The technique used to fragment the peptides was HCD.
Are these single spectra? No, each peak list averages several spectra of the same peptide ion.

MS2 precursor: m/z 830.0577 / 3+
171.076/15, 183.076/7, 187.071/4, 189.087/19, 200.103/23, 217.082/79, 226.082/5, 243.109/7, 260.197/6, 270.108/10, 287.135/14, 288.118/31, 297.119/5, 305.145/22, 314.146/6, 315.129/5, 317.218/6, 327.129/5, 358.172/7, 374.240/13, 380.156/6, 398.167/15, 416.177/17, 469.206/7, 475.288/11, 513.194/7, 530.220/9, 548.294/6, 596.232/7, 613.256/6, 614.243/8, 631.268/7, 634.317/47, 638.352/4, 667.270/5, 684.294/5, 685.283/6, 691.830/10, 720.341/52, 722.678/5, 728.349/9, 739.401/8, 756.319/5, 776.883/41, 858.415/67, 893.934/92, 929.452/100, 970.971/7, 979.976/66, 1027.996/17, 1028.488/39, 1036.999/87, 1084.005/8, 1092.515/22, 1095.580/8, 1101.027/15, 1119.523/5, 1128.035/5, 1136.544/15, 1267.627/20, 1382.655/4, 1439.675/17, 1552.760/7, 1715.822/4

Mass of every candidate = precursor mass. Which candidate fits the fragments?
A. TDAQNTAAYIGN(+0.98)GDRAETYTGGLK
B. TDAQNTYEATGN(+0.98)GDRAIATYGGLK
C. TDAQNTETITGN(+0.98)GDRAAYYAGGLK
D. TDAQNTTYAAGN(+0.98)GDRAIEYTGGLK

It is A, TDAQNTAAYIGN(+0.98)GDRAETYTGGLK. In terms of matched b and y ions, the counts are 29 for A, 14 for B, 13 for C and 15 for D.

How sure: 99%
Peak identities:
187.071: int. DA
189.087: a2
200.103: int. AQ
217.082: b2
243.109: int. QN
260.197: y2
270.108: b3-H2O
287.135: int. NTA
288.118: b3
314.146: int. AQN
315.129: int. DAQ
317.218: y3
358.172: int. NTAA
374.240: y4
398.167: b4-H2O
416.177: b4
475.288: y5
513.194: b5-NH3
530.220: b5
548.294: y10 2+
613.256: b6-H2O
614.243: b6-NH3
631.268: b6
634.317: y12 2+
638.352: y6
684.294: b7-H2O
685.283: b7-NH3
691.830: y13 2+
720.341: y14 2+
739.401: y7
756.319: b8-NH3
776.883: y15 2+
858.415: y16 2+
893.934: y17 2+
929.452: y18 2+
970.971: y19-H2O 2+
979.976: y19 2+
1027.996: y20-H2O 2+
1028.488: y20-NH3 2+
1036.999: y20 2+
1092.515: y21-NH3 2+
1095.580: y10
1101.027: y21 2+
1128.035: y22-NH3 2+
1136.544: y22 2+
1267.627: y12
1382.655: y13
1439.675: y14
1552.760: y15
1715.822: y16